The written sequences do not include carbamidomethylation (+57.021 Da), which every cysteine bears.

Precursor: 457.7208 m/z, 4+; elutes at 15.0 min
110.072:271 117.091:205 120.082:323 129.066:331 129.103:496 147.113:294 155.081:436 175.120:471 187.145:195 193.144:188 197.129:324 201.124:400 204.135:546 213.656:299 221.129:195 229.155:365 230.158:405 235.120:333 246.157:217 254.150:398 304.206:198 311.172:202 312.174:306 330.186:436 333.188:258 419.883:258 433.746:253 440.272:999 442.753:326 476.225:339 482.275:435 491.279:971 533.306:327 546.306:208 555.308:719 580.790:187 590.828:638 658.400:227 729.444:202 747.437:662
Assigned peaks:
y(1) +R: 175.12
y(3) +WD: 476.23
a(2): 201.12
immonium H: 110.07
Best hit: VEGGSAEHGKGETIWDR (0.60)

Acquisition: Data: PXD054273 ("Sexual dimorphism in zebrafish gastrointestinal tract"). The biological source of the sample is Danio rerio. The sample: material: gastrointestinal tract. Protein digestion was performed with trypsin. MS/MS on Q Exactive HF, fragmentation by HCD.